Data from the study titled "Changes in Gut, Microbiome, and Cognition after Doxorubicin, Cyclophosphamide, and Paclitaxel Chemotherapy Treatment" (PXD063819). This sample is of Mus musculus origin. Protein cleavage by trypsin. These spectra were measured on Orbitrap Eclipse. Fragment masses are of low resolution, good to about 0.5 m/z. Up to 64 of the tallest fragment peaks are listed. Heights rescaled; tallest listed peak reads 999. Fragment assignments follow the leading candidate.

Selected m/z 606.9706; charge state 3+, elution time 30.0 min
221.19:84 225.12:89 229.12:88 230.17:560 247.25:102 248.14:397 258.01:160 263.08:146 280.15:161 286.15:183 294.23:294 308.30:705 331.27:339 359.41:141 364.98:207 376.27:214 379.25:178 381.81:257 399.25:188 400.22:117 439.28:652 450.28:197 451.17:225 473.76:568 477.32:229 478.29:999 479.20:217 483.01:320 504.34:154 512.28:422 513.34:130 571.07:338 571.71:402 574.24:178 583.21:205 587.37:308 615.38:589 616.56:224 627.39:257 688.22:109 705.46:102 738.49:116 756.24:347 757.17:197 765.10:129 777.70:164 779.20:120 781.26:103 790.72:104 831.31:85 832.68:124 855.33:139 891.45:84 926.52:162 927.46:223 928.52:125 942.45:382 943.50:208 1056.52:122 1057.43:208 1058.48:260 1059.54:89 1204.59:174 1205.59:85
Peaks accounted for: y3 +HSR (399.25), y4 +I (512.28), y5 +D (627.39), y6 +E (756.24), y7 +V (855.33), y7^3 (286.15), y8 +S (942.45), y9 +D (1057.43), y10 +F (1204.59), b1 +(tmt)-T (331.27), b2 +F (478.29), b3 +H (615.38), b3^2 (308.30), b4^2 +F (381.81), b5^2 +D (439.28), b6^2 +S (483.01), b6-H2O^2 (473.76), a2 (450.28), a3 (587.37), b2 iso1 (479.20), y4 iso1 (513.34), b3 iso1 (616.56), y6 iso1 (757.17), y8 iso1 (943.50), y10 iso1 (1205.59)
Top hit: (tmt)-TFHFDSVEDIHSR
Conf.: 99%
Elemental formula: C78[13C]4H120N21[15N]O25 | Calculated mass: 1817.8900 Da | Cleavages seen: 10 of 12 | Protein match: Leukocyte elastase inhibitor A (Serpinb1a, Q9D154) | Position in protein: 57-69 | Organism: Mus musculus | Order not shown by the fragments: H11-R13